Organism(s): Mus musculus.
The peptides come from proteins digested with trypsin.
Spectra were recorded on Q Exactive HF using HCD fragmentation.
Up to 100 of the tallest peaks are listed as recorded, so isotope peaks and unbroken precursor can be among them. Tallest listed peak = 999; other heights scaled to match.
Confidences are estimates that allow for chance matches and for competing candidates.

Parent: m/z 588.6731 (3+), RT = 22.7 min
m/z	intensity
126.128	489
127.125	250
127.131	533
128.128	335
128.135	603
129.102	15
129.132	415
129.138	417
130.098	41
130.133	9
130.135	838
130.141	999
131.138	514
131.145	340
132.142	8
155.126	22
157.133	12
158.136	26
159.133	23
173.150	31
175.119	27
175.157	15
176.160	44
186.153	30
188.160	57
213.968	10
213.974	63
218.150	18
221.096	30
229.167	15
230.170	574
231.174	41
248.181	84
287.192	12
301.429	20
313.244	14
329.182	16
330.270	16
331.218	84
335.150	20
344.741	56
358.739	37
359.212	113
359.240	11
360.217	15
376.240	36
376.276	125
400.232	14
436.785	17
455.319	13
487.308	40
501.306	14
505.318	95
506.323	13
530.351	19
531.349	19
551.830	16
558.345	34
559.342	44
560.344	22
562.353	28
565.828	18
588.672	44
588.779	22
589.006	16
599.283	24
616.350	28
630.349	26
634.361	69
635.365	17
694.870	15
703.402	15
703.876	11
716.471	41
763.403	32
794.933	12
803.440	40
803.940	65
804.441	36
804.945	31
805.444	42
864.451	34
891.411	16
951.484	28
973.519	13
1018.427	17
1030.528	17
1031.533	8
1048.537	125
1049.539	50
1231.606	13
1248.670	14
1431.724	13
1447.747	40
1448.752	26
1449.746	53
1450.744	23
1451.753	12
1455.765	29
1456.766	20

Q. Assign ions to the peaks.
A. 376.276 [y1 +K[TMT6plex]], 505.318 [y2 +E], 634.361 [y3 +E], 763.403 [y4 +E], 864.451 [y5 +T], 951.484 [y6 +S], 1048.537 [y7 +P], 703.402 [y8^2 +K[TMT6plex]], 359.212 [b1 +[TMT6plex]-E], 716.471 [b2 +K[TMT6plex]], 358.739 [b2^2], 501.306 [b5^2 +PST], 565.828 [b6^2 +E], 630.349 [b7^2 +E], 694.870 [b8^2 +E], 487.308 [y2-H2O], 616.350 [y3-H2O], 1030.528 [y7-H2O], 331.218 [a1], 588.672 [parent^3], 230.170 [intact tag], 126.128 [tag reporter], 127.125 [tag reporter], 127.131 [tag reporter], 128.128 [tag reporter], 128.135 [tag reporter], 129.132 [tag reporter], 129.138 [tag reporter], 130.133 [tag reporter], 130.135 [tag reporter], 130.141 [tag reporter], 131.138 [tag reporter], 131.145 [tag reporter], 132.142 [tag reporter iso1], 231.174 [intact tag iso1], 359.240 [b2^2 iso1], 360.217 [b1 iso1], 506.323 [y2 iso1], 589.006 [parent^3 iso1], 635.365 [y3 iso1], 1031.533 [y7-H2O iso1], 1049.539 [y7 iso1]

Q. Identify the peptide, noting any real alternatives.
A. [TMT6plex]-EK[TMT6plex]PSTEEEK[TMT6plex] (99%)